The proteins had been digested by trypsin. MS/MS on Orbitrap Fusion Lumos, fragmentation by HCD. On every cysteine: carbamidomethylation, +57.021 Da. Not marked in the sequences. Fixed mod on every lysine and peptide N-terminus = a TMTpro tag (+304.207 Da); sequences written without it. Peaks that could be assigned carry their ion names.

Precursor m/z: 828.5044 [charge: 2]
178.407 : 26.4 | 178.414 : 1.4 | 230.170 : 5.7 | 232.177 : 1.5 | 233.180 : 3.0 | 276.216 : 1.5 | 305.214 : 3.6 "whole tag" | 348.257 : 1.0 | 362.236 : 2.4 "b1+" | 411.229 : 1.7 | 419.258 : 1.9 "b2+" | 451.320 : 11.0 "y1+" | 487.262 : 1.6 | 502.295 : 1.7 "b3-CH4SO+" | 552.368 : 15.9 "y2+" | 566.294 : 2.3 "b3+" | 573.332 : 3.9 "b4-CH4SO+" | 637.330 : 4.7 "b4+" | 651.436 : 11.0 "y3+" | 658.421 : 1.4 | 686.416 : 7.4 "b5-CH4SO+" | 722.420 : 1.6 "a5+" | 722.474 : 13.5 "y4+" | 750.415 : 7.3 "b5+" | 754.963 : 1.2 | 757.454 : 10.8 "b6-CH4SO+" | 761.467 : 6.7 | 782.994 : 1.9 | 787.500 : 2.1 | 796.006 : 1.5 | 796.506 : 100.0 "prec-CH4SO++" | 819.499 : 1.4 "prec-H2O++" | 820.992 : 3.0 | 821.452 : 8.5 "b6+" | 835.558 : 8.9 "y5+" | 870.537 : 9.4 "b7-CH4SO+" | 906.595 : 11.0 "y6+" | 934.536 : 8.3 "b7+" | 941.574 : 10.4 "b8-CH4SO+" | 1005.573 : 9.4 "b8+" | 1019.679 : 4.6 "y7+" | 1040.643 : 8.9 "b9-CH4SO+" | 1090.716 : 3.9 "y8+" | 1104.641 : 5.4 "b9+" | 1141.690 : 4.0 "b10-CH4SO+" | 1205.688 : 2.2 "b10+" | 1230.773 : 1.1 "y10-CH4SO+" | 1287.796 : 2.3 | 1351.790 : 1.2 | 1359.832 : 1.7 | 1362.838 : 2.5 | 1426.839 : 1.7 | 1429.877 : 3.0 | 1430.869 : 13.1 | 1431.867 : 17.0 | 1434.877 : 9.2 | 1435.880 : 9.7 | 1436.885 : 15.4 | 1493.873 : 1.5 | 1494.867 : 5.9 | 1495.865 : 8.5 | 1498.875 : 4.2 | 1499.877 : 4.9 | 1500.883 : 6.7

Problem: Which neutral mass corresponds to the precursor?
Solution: The value is 1654.994 Da, the product of (m/z − 1.00728) and 2.

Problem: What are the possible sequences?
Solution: GGM[+15.9949]ALALAVTK, very strong, 99%

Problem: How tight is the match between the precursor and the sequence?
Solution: m/z (calc) = 828.5041; error = +0.3 ppm.

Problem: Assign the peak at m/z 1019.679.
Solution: Ion: y7+. m/z: 1019.679. Corresponds to the last 7 residues (LALAVTK), charge 1+.